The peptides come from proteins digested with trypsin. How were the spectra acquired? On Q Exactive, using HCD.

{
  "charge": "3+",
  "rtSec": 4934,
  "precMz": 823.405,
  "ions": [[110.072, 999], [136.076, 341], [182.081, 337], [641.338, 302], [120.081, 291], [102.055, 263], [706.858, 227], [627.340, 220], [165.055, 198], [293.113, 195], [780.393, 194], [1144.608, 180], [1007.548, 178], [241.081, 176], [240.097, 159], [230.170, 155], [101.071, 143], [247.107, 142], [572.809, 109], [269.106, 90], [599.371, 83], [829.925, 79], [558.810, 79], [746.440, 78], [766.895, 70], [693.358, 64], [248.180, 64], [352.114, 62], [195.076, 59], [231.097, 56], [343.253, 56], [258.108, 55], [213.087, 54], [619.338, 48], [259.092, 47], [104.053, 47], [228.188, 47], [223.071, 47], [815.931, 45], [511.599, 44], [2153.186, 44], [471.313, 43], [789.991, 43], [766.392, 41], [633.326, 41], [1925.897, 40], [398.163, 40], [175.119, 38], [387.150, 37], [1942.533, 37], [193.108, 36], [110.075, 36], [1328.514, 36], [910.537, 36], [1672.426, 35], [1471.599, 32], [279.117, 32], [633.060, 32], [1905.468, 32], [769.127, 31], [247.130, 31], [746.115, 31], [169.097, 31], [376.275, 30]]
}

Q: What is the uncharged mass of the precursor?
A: By the relation M = (m/z − 1.00728) × 3, M is 2467.193 Da.

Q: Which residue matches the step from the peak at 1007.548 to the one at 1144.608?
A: Gap of 137.060 observed, consistent with residue mass 137.059 for histidine (H).

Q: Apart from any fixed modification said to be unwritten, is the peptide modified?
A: Yes, the peptide bears a TMT 6/10/11-plex tag on the N-terminus.

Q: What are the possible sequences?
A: (tmt)-LQQFFNHHMFVLEQEEY
Chance of being right: 0.99

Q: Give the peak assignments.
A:
- imm(Q), 101.071
- imm(E), 102.055
- imm(M), 104.053
- imm(H), 110.072
- imm(F), 120.081
- imm(Y), 136.076
- y1, 182.081
- intact tag, 230.170
- internal-EE-28, 231.097
- internal-EQ-18, 240.097
- internal-EE-18, 241.081
- internal-EQ, 258.108
- internal-EE, 259.092
- internal-HM, 269.106
- internal-MF, 279.117
- y2-18, 293.113
- b1, 343.253
- internal-EQE, 387.150
- b2, 471.313
- b7^2, 572.809
- b3, 599.371
- b8^2, 641.338
- b9^2, 706.858
- b4, 746.440
- b10^2, 780.393
- b11^2, 829.925
- b6, 1007.548
- b7, 1144.608

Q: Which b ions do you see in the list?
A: b1, b2, b3, b4, b6, b7, b8, b9, b10 and b11.